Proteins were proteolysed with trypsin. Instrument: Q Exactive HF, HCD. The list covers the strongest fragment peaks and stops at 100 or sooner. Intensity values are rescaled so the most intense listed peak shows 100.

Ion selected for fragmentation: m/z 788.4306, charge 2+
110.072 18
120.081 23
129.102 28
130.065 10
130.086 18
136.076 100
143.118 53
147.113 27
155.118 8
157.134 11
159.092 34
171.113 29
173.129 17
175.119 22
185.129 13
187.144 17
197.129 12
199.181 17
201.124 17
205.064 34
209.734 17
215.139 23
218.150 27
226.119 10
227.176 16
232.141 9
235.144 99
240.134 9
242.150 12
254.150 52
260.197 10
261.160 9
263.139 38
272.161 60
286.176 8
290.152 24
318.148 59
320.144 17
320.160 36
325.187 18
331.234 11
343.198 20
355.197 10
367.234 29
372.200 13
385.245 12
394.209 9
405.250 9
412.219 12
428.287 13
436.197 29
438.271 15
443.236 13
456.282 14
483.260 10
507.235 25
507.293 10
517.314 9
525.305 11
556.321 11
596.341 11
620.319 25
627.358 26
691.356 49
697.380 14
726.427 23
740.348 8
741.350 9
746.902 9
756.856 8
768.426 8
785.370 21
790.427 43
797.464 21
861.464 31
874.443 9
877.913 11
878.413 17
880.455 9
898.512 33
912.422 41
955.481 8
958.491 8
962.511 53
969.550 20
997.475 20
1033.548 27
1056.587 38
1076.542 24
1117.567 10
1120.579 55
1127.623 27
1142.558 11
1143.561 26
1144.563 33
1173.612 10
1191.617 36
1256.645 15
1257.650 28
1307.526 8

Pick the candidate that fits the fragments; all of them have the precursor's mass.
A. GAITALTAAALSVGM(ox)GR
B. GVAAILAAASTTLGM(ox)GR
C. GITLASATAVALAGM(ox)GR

Candidate C, GITLASATAVALAGM(ox)GR.

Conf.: secure
Annotation: 175.119 = y1; 232.141 = y2; 436.197 = y4; 507.235 = y5; 620.319 = y6; 691.356 = y7; 790.427 = y8; 861.464 = y9; 962.511 = y10; 1033.548 = y11; 1120.579 = y12; 1191.617 = y13; 171.113 = b2; 272.161 = b3; 385.245 = b4; 456.282 = b5; 372.200 = y4-CH4SO; 443.236 = y5-CH4SO; 556.321 = y6-CH4SO; 627.358 = y7-CH4SO; 726.427 = y8-CH4SO; 797.464 = y9-CH4SO; 898.512 = y10-CH4SO; 969.550 = y11-CH4SO; 1056.587 = y12-CH4SO; 1127.623 = y13-CH4SO; 1173.612 = y13-H2O; 254.150 = b3-H2O; 367.234 = b4-H2O; 438.271 = b5-H2O; 525.305 = b6-H2O; 596.341 = b7-H2O; 768.426 = b9-H2O; 143.118 = a2; 428.287 = a5; 242.150 = int AVA; 286.176 = int TLA; 343.198 = int LASA